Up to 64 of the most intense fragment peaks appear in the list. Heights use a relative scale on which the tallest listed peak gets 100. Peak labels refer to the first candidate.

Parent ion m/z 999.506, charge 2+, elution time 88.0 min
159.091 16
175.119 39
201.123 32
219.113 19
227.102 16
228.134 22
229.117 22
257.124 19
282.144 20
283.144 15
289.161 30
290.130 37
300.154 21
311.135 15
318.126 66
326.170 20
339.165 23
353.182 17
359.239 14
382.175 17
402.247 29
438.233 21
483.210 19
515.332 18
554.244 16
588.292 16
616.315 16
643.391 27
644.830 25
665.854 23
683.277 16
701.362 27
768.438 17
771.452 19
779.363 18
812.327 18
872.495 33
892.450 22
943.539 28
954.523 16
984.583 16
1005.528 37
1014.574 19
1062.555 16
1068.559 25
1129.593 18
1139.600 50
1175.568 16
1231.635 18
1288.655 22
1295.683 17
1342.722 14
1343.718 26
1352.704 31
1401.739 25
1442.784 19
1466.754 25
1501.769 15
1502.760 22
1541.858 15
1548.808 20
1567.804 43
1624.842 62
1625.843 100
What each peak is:
159.091  Imm-W
175.119  y1
228.134  internal-GVA
290.130  a2
318.126  b2
359.239  y3
768.438  y6
954.523  y7
1068.559  y8
1139.600  y9
1295.683  y11
1352.704  y12
1466.754  y13
1567.804  y14
Match: MWITNGGVANWYFVLAR
Posterior probability: 0.99
Share of listed intensity explained: 26% | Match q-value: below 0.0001 | Organism: Nasonia vitripennis | Measured neutral mass: 1996.997 Da

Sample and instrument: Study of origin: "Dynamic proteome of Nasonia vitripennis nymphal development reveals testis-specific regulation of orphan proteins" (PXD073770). The biological material was derived from Nasonia vitripennis. The enzyme used for digestion was trypsin. The spectra were recorded on Q Exactive HF.